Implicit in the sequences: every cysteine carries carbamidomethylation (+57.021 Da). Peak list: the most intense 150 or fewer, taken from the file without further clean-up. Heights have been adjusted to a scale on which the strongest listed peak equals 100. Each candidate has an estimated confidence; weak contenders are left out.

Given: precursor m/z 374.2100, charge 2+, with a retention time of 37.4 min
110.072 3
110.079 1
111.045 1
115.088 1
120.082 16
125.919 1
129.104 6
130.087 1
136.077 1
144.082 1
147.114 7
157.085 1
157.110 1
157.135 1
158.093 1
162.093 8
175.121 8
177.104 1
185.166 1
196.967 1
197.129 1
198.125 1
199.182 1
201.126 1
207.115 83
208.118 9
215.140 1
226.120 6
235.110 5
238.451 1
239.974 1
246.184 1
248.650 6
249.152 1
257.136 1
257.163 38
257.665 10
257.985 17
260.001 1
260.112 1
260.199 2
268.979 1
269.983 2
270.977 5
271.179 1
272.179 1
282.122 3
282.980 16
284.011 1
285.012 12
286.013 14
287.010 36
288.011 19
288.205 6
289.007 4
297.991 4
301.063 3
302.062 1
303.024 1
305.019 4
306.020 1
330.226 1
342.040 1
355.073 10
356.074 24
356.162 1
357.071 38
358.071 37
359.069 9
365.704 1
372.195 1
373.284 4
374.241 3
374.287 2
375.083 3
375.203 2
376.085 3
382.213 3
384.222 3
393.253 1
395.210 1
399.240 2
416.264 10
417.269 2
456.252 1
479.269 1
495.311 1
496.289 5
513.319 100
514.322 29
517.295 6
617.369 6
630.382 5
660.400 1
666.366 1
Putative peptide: SFPQLR - 90%
Molecular formula: C34H54N10O9
Calculated mass: 746.4075 Da
Matched intensity: 49%
Backbone bonds with an ion: 4 of 5
Protein match: Annexin A7 (ANXA7, P20073)
Protein positions: 372-377
Precursor neutral mass: 746.405 Da
Ion assignments:
- y1, 175.121
- y2, 288.205
- y3, 416.264
- y4, 513.319
- y4 2+, 257.163
- b2, 235.110
- y1-H2O, 157.110
- y1-NH3, 158.093
- y2-NH3, 271.179
- y3-NH3, 399.240
- y4-H2O, 495.311
- y4-NH3, 496.289
- y4-NH3 2+, 248.650
- a2, 207.115
- p-NH3 2+, 365.704
- int PQ-CO, 198.125
- int PQ, 226.120
- imm F, 120.082
- a2 13C, 208.118
- y4-NH3 2+ 13C, 249.152
- y4 2+ 13C, 257.665
- y3 13C, 417.269
- y4 13C, 514.322

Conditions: Species of origin: Homo sapiens. Digestion enzyme: trypsin. Dissociation method: HCD.